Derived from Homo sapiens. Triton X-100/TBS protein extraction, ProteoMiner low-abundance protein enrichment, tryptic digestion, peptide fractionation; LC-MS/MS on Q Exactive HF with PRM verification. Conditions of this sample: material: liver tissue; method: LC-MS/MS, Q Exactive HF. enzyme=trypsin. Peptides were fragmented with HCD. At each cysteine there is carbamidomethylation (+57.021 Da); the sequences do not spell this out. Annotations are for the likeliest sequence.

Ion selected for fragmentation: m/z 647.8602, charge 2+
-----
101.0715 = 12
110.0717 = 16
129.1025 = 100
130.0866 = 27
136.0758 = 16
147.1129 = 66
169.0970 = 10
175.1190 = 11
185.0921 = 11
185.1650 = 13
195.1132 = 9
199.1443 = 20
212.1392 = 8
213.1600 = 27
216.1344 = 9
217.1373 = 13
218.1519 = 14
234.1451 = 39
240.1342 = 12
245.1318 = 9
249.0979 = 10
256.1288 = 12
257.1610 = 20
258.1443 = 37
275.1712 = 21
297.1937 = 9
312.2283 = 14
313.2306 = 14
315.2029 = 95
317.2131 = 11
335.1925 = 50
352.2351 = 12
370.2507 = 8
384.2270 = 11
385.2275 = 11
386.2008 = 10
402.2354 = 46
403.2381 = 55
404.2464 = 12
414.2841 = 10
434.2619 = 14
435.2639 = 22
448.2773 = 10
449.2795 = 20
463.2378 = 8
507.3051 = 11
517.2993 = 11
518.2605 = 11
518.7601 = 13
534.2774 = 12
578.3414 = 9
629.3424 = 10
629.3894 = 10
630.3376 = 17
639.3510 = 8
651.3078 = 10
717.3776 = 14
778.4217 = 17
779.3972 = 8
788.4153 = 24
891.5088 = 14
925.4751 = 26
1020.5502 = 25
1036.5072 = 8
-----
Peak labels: 101.0715 = Imm-Q; 110.0717 = Imm-H; 129.1025 = y1-H2O; 130.0866 = y1-NH3; 147.1129 = y1; 257.1610 = y2-H2O; 258.1443 = y2-NH3; 275.1712 = y2; 352.2351 = b3-H2O; 386.2008 = y3-H2O; 463.2378 = y8 2+; 507.3051 = b4; 517.2993 = y4; 518.2605 = y9-H2O 2+; 518.7601 = y9-NH3 2+; 578.3414 = b5; 639.3510 = precursor-NH3 2+; 717.3776 = y6; 778.4217 = b7; 788.4153 = y7; 891.5088 = b8; 925.4751 = y8; 1020.5502 = b9; 1036.5072 = y9-NH3
Best hit: KLQHAAELEQK, 0.99
Mods: none | Elemental formula: C56H95N17O18 | Protein match: Inositol 1,4,5-trisphosphate-gated calcium channel ITPR2 (ITPR2, Q14571) | Residues whose order the peaks leave open: K1-Q3, A6-E7